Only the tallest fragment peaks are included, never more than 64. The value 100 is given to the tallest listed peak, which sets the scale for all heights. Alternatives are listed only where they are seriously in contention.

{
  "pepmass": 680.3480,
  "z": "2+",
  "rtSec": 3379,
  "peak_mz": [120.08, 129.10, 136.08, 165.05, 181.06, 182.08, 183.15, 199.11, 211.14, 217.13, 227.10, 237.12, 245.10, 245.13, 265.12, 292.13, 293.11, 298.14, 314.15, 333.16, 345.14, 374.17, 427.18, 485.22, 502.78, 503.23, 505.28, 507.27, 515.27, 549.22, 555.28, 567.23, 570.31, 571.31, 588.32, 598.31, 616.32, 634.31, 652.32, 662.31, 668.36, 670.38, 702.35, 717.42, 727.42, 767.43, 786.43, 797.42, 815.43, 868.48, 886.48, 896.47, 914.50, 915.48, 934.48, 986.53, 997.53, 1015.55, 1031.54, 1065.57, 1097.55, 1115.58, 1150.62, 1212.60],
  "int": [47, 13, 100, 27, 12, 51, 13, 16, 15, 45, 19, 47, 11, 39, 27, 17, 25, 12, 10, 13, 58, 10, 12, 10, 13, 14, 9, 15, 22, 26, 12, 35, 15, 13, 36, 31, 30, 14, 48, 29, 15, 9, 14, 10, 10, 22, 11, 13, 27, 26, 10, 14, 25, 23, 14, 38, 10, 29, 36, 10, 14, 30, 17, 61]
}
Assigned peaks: 136.08 -> Y immonium, 1212.60 -> y10, 345.14 -> y2, 182.08 -> y1, 120.08 -> F immonium, 237.12 -> int(TY-CO), 217.13 -> a2, 245.13 -> b2, 986.53 -> y8, 1015.55 -> b9, 815.43 -> b7, 265.12 -> int(TY), 914.50 -> b8, 915.48 -> y7, 227.10 -> int(PE), 199.11 -> int(PE-CO), 668.36 -> int(PEAEKL), 702.35 -> b6, 1097.55 -> y9-H2O, 797.42 -> b7-H2O, 427.18 -> int(PEAE), 555.28 -> int(PEAEK), 298.14 -> int(PEA), 786.43 -> y6, 374.17 -> b3, 997.53 -> b9-H2O
Rank 1: FPEAEKLVTYY
Estimated probability: 0.99
Molecular formula: C66H94N12O19
Theoretical neutral mass: 1358.6758 Da
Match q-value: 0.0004
Protein's organism: Homo sapiens

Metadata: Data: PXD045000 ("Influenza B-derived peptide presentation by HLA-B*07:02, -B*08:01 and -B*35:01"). The sample was taken from Homo sapiens. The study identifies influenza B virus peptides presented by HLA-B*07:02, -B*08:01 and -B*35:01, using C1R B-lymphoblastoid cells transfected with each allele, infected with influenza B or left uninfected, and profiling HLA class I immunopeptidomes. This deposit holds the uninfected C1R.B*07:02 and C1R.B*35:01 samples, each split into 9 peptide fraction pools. Sample details: strain: C1R.B*35:01; material: B-lymphoblastoid cells; genotype: transfected with HLA-B*35:01; treatment: uninfected; extract: HLA class I peptides immunopurified with W6/32 antibody; fraction: pool 4. The peptides were measured without protease digestion. These spectra were measured on Q Exactive.